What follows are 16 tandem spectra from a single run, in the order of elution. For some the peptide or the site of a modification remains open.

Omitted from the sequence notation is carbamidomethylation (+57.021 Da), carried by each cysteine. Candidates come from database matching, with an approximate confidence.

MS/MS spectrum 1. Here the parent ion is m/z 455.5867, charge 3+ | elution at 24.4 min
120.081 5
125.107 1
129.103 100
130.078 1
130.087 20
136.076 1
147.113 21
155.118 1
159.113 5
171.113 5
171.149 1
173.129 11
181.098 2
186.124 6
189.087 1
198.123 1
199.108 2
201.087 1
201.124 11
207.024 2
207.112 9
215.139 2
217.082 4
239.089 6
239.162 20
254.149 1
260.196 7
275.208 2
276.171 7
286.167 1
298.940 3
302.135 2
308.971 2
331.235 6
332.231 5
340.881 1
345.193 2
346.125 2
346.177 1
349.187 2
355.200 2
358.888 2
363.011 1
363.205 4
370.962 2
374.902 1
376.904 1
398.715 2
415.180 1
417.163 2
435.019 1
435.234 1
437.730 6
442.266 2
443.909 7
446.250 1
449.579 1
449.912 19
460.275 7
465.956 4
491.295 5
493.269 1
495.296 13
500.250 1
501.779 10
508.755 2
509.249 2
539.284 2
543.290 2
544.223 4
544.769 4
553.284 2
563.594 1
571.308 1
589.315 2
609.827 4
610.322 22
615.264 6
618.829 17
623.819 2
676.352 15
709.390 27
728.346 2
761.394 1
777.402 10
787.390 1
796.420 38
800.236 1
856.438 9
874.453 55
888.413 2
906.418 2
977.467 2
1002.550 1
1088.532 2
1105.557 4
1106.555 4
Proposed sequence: KSFKPTSEEALK
Reliability: 99%
Monoisotopic mass: 1363.7347 Da
Source protein: Regulator of G-protein signaling 3 (RGS3, P49796)
Residues the ladder does not order: S2-F3
Peak labels: {"y1": 147.113, "y2": 260.196, "y3": 331.235, "y4": 460.275, "y5": 589.315, "y6": 676.352, "y7": 777.402, "y8": 874.453, "y8++": 437.730, "y9": 1002.550, "y9++": 501.779, "y11++": 618.829, "b3": 363.205, "b4": 491.295, "b10": 1105.557, "b10++": 553.284, "b11++": 609.827, "y1-H2O": 129.103, "y1-NH3": 130.087, "y4-H2O": 442.266, "y5-H2O": 571.308, "y8-H2O": 856.438, "y9-NH3++": 493.269, "y11-NH3++": 610.322, "b2-H2O": 198.123, "b2-NH3": 199.108, "b3-H2O": 345.193, "b3-NH3": 346.177, "b5-NH3++": 286.167, "b9-H2O++": 508.755, "b9-NH3++": 509.249, "b10-NH3": 1088.532, "b10-NH3++": 544.769, "precursor-H2O+++": 449.579, "precursor-NH3+++": 449.912, "internal TS": 189.087, "internal EA": 201.087, "internal SE": 217.082, "internal FK": 276.171, "internal SEE": 346.125, "internal PTSE": 415.180, "internal SEEA": 417.163, "internal PTSEE": 544.223, "internal PTSEEA": 615.264, "Imm-F": 120.081, "b10 13C": 1106.555}

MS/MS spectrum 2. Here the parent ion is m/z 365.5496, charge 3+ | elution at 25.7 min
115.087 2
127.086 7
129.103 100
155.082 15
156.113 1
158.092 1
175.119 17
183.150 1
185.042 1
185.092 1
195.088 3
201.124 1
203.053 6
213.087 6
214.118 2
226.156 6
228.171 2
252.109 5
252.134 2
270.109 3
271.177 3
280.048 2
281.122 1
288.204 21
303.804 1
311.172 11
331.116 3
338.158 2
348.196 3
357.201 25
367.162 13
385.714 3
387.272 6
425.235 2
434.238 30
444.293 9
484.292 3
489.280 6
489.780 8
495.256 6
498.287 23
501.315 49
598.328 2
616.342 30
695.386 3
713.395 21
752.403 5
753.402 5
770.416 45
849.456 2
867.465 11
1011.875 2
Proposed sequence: VKPGPDGGVLR
Reliability: 99%
Monoisotopic mass: 1093.6244 Da
Source protein: Regulator of G-protein signaling 3 (RGS3, P49796)
Residues the ladder does not order: none
Peak labels: {"y1": 175.119, "y2": 288.204, "y3": 387.272, "y4": 444.293, "y5": 501.315, "y6": 616.342, "y7": 713.395, "y7++": 357.201, "y8": 770.416, "y8++": 385.714, "y9": 867.465, "y9++": 434.238, "y10++": 498.287, "b2": 228.171, "y1-NH3": 158.092, "y2-NH3": 271.177, "y5-NH3": 484.292, "y6-H2O": 598.328, "y7-H2O": 695.386, "y7-H2O++": 348.196, "y8-H2O": 752.403, "y9-H2O": 849.456, "y9-H2O++": 425.235, "y10-H2O++": 489.280, "internal PG-CO": 127.086, "internal PG": 155.082, "internal PD-CO": 185.092, "internal PD": 213.087, "internal GGV": 214.118, "internal KP": 226.156, "internal PGP": 252.134, "internal GPD": 270.109, "internal PGPD": 367.162}

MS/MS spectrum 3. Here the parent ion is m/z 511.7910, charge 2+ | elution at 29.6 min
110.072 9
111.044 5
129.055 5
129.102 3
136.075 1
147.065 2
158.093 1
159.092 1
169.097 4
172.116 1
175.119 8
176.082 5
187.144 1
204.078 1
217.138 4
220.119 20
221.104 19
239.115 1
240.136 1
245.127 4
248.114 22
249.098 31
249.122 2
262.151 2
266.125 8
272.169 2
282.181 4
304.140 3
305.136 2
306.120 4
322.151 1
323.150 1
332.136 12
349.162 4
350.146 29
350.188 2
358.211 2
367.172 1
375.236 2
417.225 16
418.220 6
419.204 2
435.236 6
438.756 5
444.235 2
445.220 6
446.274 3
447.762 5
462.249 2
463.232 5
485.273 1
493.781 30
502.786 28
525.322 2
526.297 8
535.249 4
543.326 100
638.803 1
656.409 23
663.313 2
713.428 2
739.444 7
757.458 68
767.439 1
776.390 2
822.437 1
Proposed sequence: QHTLPALSR
Reliability: 99%
Monoisotopic mass: 1021.5669 Da
Source protein: Regulator of G-protein signaling 3 (RGS3, P49796)
Residues the ladder does not order: none
Peak labels: {"y1": 175.119, "y2": 262.151, "y3": 375.236, "y4": 446.274, "y5": 543.326, "y5++": 272.169, "y6": 656.409, "y7": 757.458, "y8++": 447.762, "b2": 266.125, "b3": 367.172, "y1-NH3": 158.093, "y2-NH3": 245.127, "y3-NH3": 358.211, "y5-NH3": 526.297, "y7-H2O": 739.444, "y8-H2O++": 438.756, "b2-H2O": 248.114, "b2-NH3": 249.098, "b3-H2O": 349.162, "b3-NH3": 350.146, "b4-H2O": 462.249, "b4-NH3": 463.232, "precursor-H2O++": 502.786, "internal PA": 169.097, "internal HT-H2O": 221.104, "internal HT": 239.115, "internal LPA": 282.181, "Imm-H": 110.072}

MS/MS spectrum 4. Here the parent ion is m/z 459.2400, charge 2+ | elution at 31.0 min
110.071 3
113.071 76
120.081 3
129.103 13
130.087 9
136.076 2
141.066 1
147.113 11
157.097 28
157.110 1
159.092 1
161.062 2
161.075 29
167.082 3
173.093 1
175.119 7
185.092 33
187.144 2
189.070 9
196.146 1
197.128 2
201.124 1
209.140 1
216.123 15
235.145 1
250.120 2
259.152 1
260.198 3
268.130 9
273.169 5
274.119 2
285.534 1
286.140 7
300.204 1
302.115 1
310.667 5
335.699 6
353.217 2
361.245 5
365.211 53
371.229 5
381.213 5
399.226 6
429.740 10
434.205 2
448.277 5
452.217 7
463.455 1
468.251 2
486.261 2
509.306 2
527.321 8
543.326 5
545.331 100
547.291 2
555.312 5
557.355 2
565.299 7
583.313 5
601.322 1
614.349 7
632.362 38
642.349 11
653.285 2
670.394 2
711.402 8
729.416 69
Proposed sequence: GMPSPSTLK
Reliability: 90%
Monoisotopic mass: 916.4688 Da
Source protein: Regulator of G-protein signaling 3 (RGS3, P49796)
Residues the ladder does not order: G1-M2
Peak labels: {"y1": 147.113, "y2": 260.198, "y3": 361.245, "y4": 448.277, "y5": 545.331, "y5++": 273.169, "y6": 632.362, "y7": 729.416, "y7++": 365.211, "b2": 189.070, "y1-H2O": 129.103, "y1-NH3": 130.087, "y5-H2O": 527.321, "y6-H2O": 614.349, "y7-H2O": 711.402, "a2": 161.075, "internal PS-CO": 157.097, "internal PS-H2O": 167.082, "internal PS": 185.092, "internal PST-H2O": 268.130, "internal PST": 286.140, "internal PSTL": 399.226, "internal PSPSTL": 583.313}

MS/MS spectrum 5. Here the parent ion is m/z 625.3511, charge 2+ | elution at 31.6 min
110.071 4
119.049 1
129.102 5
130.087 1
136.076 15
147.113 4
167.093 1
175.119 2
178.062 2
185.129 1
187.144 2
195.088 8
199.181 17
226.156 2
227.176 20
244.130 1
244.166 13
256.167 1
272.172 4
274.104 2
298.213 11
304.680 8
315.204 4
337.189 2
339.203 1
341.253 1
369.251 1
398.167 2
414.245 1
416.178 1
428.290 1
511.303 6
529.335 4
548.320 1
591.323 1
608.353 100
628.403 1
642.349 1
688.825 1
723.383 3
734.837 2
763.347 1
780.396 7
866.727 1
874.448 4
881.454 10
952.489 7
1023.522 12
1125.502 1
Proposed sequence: LLAATGDPPAAPR
Reliability: 99%
Monoisotopic mass: 1248.6826 Da
Source protein: Regulator of G-protein signaling 3 (RGS3, P49796)
Residues the ladder does not order: none
Peak labels: {"y1": 175.119, "y2": 272.172, "y4": 414.245, "y5": 511.303, "y6": 608.353, "y6++": 304.680, "y7": 723.383, "y8": 780.396, "y9": 881.454, "y10": 952.489, "y11": 1023.522, "b2": 227.176, "b3": 298.213, "b4": 369.251, "b7": 642.349, "y6-NH3": 591.323, "a2": 199.181, "a4": 341.253, "internal LA": 185.129, "internal AAT": 244.130, "internal LAA": 256.167, "internal TGD": 274.104, "internal PPAA": 337.189}

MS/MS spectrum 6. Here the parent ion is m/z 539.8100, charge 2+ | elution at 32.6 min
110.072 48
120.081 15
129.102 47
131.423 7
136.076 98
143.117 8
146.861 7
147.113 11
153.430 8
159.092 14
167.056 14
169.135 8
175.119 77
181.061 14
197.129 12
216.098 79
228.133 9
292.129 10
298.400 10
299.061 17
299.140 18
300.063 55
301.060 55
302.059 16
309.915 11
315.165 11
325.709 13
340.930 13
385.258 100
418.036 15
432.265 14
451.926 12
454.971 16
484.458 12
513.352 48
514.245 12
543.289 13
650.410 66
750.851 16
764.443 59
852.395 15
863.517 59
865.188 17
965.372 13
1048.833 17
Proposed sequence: SQVNHKPLR
Reliability: 99%
Monoisotopic mass: 1077.6043 Da
Source protein: Flotillin-1 (FLOT1, O75955)
Residues the ladder does not order: S1-Q2, P7-L8
Peak labels: {"y1": 175.119, "y3": 385.258, "y4": 513.352, "y5": 650.410, "y5++": 325.709, "y7": 863.517, "y7++": 432.265, "b2": 216.098, "b3": 315.165, "internal QV": 228.133, "Imm-H": 110.072}

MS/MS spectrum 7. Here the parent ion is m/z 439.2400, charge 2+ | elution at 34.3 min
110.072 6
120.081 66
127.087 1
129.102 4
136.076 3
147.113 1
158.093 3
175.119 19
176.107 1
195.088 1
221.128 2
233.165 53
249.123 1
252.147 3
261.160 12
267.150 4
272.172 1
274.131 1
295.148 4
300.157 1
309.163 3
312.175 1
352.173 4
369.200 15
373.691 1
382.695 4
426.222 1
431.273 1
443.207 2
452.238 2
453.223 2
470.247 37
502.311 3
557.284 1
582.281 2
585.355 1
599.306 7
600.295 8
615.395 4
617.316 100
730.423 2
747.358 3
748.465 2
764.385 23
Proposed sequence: LFFTGHR
Reliability: 99%
Monoisotopic mass: 876.4606 Da
Source protein: Regulator of G-protein signaling 3 (RGS3, P49796)
Residues the ladder does not order: none
Peak labels: {"y1": 175.119, "y2": 312.175, "y3": 369.200, "y4": 470.247, "y5": 617.316, "y5++": 309.163, "y6": 764.385, "y6++": 382.695, "b2": 261.160, "y1-NH3": 158.093, "y2-NH3": 295.148, "y3-NH3": 352.173, "y4-H2O": 452.238, "y4-NH3": 453.223, "y5-H2O": 599.306, "y5-NH3": 600.295, "y5-H2O++": 300.157, "y6-NH3": 747.358, "y6-H2O++": 373.691, "a2": 233.165, "internal GH": 195.088, "internal FT-CO": 221.128, "internal FT": 249.123, "internal FTGH": 443.207, "Imm-H": 110.072, "Imm-F": 120.081}

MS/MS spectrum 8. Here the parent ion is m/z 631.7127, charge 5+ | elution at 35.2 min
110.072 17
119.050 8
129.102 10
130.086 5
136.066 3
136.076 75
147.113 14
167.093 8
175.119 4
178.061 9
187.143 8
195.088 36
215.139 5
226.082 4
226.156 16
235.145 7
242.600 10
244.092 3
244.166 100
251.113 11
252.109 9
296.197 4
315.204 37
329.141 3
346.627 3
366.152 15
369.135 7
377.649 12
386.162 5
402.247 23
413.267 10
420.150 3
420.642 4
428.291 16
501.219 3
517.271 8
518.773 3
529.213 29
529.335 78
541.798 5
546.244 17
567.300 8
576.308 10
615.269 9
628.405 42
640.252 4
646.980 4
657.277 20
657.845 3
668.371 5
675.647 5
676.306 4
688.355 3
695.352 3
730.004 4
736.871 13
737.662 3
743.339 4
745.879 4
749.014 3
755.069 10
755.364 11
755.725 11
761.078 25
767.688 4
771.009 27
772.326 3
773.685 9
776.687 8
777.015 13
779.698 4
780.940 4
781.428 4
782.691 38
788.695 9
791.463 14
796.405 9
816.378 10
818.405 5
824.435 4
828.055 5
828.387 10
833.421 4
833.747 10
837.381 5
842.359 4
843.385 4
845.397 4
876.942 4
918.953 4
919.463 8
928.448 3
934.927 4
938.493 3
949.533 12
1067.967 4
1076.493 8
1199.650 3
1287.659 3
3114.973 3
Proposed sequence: HGNYQNCPVVRPHATHSSYGTYVTLAPK
Reliability: 90%
Monoisotopic mass: 3153.5203 Da
Source protein: Regulator of G-protein signaling 3 (RGS3, P49796)
Residues the ladder does not order: H1-G2, N3-C7, P8-H16, S18-Y19, G20-T21
Peak labels: {"y1": 147.113, "y2": 244.166, "y3": 315.204, "y4": 428.291, "y5": 529.335, "y6": 628.405, "y7": 791.463, "y9": 949.533, "y11": 1199.650, "y21+++": 761.078, "b2": 195.088, "b16++": 934.927, "b21+++": 788.695, "y1-H2O": 129.102, "y1-NH3": 130.086, "y2-H2O": 226.156, "a2": 167.093, "internal TL-CO": 187.143, "internal TL": 215.139, "internal PVV": 296.197, "Imm-H": 110.072, "Imm-Y": 136.076}

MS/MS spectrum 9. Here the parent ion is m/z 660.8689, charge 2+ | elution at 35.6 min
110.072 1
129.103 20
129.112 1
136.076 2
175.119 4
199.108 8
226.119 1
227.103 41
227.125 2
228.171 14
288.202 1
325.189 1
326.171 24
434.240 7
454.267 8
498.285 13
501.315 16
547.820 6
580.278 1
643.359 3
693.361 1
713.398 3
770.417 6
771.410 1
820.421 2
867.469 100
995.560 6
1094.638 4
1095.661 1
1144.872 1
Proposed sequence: PQ[Deamidated]VKPGPDGGVLR
Reliability: 99%
Monoisotopic mass: 1319.7197 Da
Source protein: Regulator of G-protein signaling 3 (RGS3, P49796)
Residues the ladder does not order: P1-Q2, P7-D8, G9-V11
Peak labels: {"y1": 175.119, "y2": 288.202, "y5": 501.315, "y7": 713.398, "y8": 770.417, "y9": 867.469, "y9++": 434.240, "y10": 995.560, "y10++": 498.285, "y11": 1094.638, "y11++": 547.820, "b2": 227.103, "b3": 326.171, "b4": 454.267, "b8": 820.421, "a2": 199.108, "internal VK": 228.171}

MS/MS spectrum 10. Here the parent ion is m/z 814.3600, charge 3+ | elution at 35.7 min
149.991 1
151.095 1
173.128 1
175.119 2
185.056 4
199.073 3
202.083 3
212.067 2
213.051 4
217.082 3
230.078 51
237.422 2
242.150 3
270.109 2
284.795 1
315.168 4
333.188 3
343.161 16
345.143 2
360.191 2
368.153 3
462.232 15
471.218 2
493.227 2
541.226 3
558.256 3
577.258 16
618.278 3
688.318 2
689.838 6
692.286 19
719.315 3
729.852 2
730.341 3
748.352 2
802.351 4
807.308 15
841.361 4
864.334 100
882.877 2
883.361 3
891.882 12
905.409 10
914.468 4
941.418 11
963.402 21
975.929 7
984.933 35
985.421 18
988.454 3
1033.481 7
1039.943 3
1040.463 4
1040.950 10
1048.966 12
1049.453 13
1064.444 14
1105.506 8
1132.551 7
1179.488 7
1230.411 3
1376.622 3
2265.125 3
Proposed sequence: [Acetyl]-FFTGHRKMSGADTVGDDDEASR
Reliability: 90%
Monoisotopic mass: 2440.0714 Da
Source protein: Regulator of G-protein signaling 3 (RGS3, P49796)
Residues the ladder does not order: F1-H5, R6-A11, A20-S21
Peak labels: {"y1": 175.119, "y3": 333.188, "y4": 462.232, "y5": 577.258, "y6": 692.286, "y7": 807.308, "y8": 864.334, "y9": 963.402, "y10": 1064.444, "y11": 1179.488, "y17++": 905.409, "internal DT-H2O": 199.073, "internal DT": 217.082, "internal GADT": 345.143}

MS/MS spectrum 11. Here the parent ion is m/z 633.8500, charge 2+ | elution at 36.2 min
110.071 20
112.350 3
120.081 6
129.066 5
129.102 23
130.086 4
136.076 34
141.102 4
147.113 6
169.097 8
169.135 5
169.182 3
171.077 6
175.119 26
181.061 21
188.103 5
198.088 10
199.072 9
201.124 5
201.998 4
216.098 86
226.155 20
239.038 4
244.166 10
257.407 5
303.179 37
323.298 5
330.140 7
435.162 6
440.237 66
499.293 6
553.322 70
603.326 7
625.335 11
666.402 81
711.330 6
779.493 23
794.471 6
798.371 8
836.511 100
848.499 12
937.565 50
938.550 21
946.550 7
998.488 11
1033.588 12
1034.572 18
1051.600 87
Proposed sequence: SQNTGLILHQR
Reliability: 99%
Monoisotopic mass: 1265.6840 Da
Source protein: Zinc finger protein with KRAB and SCAN domains 8 (ZKSCAN8, Q15776)
Residues the ladder does not order: S1-Q2
Peak labels: {"y1": 175.119, "y2": 303.179, "y3": 440.237, "y4": 553.322, "y5": 666.402, "y6": 779.493, "y7": 836.511, "y8": 937.565, "y9": 1051.600, "b2": 216.098, "b3": 330.140, "y9-H2O": 1033.588, "y9-NH3": 1034.572, "b2-H2O": 198.088, "b2-NH3": 199.072, "a2": 188.103, "precursor-NH3++": 625.335, "Imm-H": 110.071}

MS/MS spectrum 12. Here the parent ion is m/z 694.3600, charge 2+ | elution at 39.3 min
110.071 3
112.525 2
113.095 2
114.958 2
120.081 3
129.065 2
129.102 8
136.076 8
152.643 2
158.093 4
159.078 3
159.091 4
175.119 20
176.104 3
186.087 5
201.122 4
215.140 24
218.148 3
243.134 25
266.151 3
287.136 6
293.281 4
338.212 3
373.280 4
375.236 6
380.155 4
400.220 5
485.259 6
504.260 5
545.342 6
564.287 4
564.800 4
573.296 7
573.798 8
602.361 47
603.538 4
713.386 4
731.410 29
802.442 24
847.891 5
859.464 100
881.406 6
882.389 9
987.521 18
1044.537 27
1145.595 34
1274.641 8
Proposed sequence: IETGQGAEGGLSLR
Reliability: 90%
Monoisotopic mass: 1386.7103 Da
Source protein: Regulator of G-protein signaling 3 (RGS3, P49796)
Residues the ladder does not order: G10-L11, S12-L13
Peak labels: {"y1": 175.119, "y3": 375.236, "y5": 545.342, "y6": 602.361, "y7": 731.410, "y8": 802.442, "y9": 859.464, "y10": 987.521, "y11": 1044.537, "y12": 1145.595, "y12++": 573.296, "y13": 1274.641, "b2": 243.134, "y1-NH3": 158.093, "y7-H2O": 713.386, "y10-H2O++": 485.259, "b10-H2O": 882.389, "a2": 215.140, "internal GA": 129.065, "internal TG": 159.078, "internal GQ": 186.087, "internal LS": 201.122, "internal TGQ": 287.136, "y12++ 13C": 573.798}

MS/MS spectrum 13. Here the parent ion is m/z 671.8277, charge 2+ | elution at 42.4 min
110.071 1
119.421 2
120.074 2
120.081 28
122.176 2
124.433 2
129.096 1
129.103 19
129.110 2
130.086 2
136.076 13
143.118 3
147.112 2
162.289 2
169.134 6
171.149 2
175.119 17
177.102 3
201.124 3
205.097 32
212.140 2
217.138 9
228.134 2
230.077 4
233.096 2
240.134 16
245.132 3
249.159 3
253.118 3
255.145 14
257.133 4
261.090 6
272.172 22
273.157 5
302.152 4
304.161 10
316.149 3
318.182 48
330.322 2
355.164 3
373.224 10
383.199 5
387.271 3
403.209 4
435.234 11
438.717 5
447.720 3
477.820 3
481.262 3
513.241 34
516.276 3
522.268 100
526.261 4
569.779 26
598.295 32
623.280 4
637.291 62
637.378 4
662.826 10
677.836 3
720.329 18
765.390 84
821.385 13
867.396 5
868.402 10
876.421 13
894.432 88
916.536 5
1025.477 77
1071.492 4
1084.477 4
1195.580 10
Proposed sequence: FGLMEKDSYPR
Reliability: 99%
Monoisotopic mass: 1341.6387 Da
Source protein: Regulator of G-protein signaling 3 (RGS3, P49796)
Residues the ladder does not order: none
Peak labels: {"y1": 175.119, "y2": 272.172, "y3": 435.234, "y4": 522.268, "y5": 637.291, "y6": 765.390, "y6++": 383.199, "y7": 894.432, "y7++": 447.720, "y8": 1025.477, "y8++": 513.241, "y9++": 569.779, "y10": 1195.580, "y10++": 598.295, "b2": 205.097, "b3": 318.182, "b7": 821.385, "b9": 1071.492, "y2-NH3": 255.145, "y7-H2O": 876.421, "y7-H2O++": 438.717, "a2": 177.102, "precursor-H2O++": 662.826, "internal LM-CO": 217.138, "internal ME-CO": 233.096, "internal LM": 245.132, "internal ME": 261.090, "internal GLM": 302.152, "Imm-F": 120.081, "Imm-Y": 136.076}

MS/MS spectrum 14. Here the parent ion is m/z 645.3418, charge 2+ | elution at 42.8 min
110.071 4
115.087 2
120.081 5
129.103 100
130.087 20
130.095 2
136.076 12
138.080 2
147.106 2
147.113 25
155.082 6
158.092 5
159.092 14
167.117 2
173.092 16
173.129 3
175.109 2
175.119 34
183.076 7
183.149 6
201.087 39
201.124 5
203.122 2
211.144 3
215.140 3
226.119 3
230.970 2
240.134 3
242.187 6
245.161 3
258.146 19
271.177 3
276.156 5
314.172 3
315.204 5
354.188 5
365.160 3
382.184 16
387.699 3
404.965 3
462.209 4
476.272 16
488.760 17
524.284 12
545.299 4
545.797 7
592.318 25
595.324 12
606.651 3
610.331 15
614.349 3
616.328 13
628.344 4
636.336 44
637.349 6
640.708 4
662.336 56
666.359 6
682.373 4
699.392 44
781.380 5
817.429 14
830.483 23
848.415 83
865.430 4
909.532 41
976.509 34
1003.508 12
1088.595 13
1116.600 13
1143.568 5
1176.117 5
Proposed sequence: EALKWGESLEK
Reliability: 99%
Monoisotopic mass: 1288.6663 Da
Source protein: Regulator of G-protein signaling 3 (RGS3, P49796)
Residues the ladder does not order: E1-A2, G6-E7, S8-L9
Peak labels: {"y1": 147.113, "y2": 276.156, "y4": 476.272, "y6": 662.336, "y7": 848.415, "y8": 976.509, "y8++": 488.760, "y9++": 545.299, "b2": 201.087, "b3": 314.172, "b5": 628.344, "b10": 1143.568, "y1-H2O": 129.103, "y1-NH3": 130.087, "y2-H2O": 258.146, "b2-H2O": 183.076, "b5-H2O": 610.331, "a2": 173.092, "precursor-H2O++": 636.336, "internal SL-CO": 173.129, "internal SL": 201.124, "internal LK": 242.187, "Imm-W": 159.092}

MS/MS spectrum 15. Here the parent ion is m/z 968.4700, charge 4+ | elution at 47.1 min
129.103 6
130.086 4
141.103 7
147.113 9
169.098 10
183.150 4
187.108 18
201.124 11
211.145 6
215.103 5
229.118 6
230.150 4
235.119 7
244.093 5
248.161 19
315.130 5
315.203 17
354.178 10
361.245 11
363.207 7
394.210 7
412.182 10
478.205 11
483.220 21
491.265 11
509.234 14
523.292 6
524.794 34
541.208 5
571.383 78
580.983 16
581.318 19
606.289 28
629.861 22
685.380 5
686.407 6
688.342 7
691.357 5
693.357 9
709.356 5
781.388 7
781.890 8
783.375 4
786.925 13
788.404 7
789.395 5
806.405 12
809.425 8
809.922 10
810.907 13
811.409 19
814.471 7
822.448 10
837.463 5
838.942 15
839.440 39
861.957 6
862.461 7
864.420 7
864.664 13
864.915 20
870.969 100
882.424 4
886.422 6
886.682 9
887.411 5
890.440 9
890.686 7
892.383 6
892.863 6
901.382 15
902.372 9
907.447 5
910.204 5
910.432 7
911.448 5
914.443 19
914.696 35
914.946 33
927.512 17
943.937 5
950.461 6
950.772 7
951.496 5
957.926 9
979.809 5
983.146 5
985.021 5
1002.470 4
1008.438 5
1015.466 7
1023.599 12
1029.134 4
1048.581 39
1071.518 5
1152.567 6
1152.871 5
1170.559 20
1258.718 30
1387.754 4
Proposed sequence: VPPCQEPPPAQ[Deamidated]DLSPCQDLPAGQEPLPHQDPLLTK
Reliability: 30%
Close rivals: VPPCQEPPPAQDLSPCQ[Deamidated]DLPAGQEPLPHQDPLLTK [20%]; VPPCQEPPPAQDLSPCQDLPAGQEPLPHQDPLLTK with an M+1 precursor [20%]; VPPCQ[Deamidated]EPPPAQDLSPCQDLPAGQEPLPHQDPLLTK [20%]
Source protein: Regulator of G-protein signaling 3 (RGS3, P49796)
Peak labels, assuming the first: {"y1": 147.113, "y2": 248.161, "y3": 361.245, "y5": 571.383, "y6": 686.407, "y7": 814.471, "y9": 1048.581, "y9++": 524.794, "y11": 1258.718, "y11++": 629.861, "y12": 1387.754, "y14++": 786.925, "y15++": 822.448, "y16++": 870.969, "y16+++": 580.983, "y17++": 927.512, "y18++": 985.021, "y24+++": 890.440, "b9": 1002.470, "y1-H2O": 129.103, "y1-NH3": 130.086, "y2-H2O": 230.150, "y12-H2O++": 685.380, "y16-H2O++": 861.957, "y16-NH3++": 862.461, "b8-H2O": 887.411, "internal GQE": 315.130, "internal PAGQ": 354.178, "internal GQEP": 412.182, "internal PHQD": 478.205, "internal PAGQE": 483.220, "internal PLPHQD": 688.342, "y16+++ 13C": 581.318}

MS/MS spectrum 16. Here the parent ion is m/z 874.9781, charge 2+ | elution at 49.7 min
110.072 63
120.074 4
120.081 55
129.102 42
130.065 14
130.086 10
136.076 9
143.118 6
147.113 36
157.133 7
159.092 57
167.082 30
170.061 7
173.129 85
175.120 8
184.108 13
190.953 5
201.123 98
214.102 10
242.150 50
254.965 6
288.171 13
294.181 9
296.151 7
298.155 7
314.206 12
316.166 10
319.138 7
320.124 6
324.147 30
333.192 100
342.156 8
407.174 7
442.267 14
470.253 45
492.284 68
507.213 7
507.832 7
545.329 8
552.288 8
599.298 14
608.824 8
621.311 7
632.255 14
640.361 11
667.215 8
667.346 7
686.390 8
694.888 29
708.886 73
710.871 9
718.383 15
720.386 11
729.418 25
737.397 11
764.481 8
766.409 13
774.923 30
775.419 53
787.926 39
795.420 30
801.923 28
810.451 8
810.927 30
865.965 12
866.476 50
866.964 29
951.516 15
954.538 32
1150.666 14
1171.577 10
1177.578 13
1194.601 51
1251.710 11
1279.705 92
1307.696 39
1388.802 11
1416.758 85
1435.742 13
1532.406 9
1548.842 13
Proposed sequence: TVLQLNERPVEHWK
Reliability: 99%
Monoisotopic mass: 1747.9370 Da
Source protein: Regulator of G-protein signaling 3 (RGS3, P49796)
Residues the ladder does not order: T1-V2, N6-E7, P9-V10
Peak labels: {"y1": 147.113, "y2": 333.192, "y3": 470.253, "y4": 599.298, "y6": 795.420, "y7": 951.516, "y9": 1194.601, "y10": 1307.696, "y11": 1435.742, "y11++": 718.383, "y12": 1548.842, "y12++": 774.923, "b2": 201.123, "b3": 314.206, "b4": 442.267, "b8": 954.538, "b10": 1150.666, "b11": 1279.705, "b11++": 640.361, "b12": 1416.758, "b12++": 708.886, "b13++": 801.923, "y1-H2O": 129.102, "y1-NH3": 130.086, "y2-NH3": 316.166, "y9-NH3": 1177.578, "y12-NH3++": 766.409, "a2": 173.129, "a11": 1251.710, "precursor-H2O++": 865.965, "precursor-NH3++": 866.476, "internal LQ": 242.150, "internal HW-CO": 296.151, "internal HW": 324.147, "Imm-H": 110.072, "Imm-W": 159.092, "y12++ 13C": 775.419}

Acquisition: Organism of origin: Homo sapiens. Peptides were fragmented with HCD.